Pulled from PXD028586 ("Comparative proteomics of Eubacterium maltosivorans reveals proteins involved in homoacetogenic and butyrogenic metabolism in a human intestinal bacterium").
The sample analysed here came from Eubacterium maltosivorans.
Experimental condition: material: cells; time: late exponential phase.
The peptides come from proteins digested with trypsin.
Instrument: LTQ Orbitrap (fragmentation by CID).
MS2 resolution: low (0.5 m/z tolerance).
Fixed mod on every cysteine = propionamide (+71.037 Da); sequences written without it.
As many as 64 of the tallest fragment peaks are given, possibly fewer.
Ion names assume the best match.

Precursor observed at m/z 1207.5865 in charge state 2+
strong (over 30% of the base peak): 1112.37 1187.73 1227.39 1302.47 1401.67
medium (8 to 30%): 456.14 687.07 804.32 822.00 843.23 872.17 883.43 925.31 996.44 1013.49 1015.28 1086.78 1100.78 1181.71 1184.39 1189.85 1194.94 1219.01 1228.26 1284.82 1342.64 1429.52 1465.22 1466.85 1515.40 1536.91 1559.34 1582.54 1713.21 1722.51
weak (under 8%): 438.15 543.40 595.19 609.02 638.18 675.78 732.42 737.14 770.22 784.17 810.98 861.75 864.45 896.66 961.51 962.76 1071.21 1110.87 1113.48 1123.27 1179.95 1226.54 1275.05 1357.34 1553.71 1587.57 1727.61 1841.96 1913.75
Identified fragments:
b7	687.07
b8-17	784.17
y6	804.32
y7-18	843.23
y15^2+	864.45
a9	872.17
b9-17	883.43
b10-17	996.44
b10	1013.49
b11	1112.37
b11 M+1	1113.48
y10	1187.73
b12	1227.39
b12 M+1	1228.26
y11	1302.47
y12	1401.67
b15	1553.71
y15	1727.61
y17	1913.75
Likeliest peptide: IVGGCAN[Deamidated]NVLVDPQTGEELEER, probability 0.60 or another sequence or form, probability 0.40